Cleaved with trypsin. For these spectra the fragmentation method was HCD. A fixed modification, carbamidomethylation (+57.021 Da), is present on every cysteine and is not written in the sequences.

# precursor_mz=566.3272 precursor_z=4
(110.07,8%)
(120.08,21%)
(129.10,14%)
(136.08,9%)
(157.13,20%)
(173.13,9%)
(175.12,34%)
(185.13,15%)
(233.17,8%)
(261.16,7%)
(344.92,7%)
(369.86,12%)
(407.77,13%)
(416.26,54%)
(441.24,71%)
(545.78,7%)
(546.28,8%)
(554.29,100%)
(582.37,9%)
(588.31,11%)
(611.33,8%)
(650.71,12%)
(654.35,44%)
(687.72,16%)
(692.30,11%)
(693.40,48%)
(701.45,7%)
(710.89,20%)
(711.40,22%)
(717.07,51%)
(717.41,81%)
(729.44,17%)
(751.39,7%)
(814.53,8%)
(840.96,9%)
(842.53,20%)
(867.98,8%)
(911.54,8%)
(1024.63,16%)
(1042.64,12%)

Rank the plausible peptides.
IAQLRFLLSLPEHRGDAAVR
Probability correct: 0.99

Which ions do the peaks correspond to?
110.07 = immonium H; 120.08 = immonium F; 157.13 = a2; 175.12 = y1; 185.13 = b2; 233.17 = internal FL-CO; 261.16 = internal FL; 369.86 = y10^3; 416.26 = y4; 441.24 = y8^2; 545.78 = y10-NH3^2; 546.28 = y10-NH3^2 iso1; 554.29 = y10^2; 582.37 = b5; 588.31 = y6; 650.71 = y17^3; 654.35 = y12^2; 693.40 = y18^3; 701.45 = a6; 710.89 = y13^2; 711.40 = y13^2 iso1; 717.07 = y19^3; 717.41 = y19^3 iso1; 729.44 = b6; 814.53 = a7; 840.96 = y15^2; 842.53 = b7; 1024.63 = b9-H2O; 1042.64 = b9

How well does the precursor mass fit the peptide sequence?
Referenced to the computed m/z of 566.3262, the error is +1.8 ppm.

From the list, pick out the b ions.
b2, b5, b6, b7 and b9.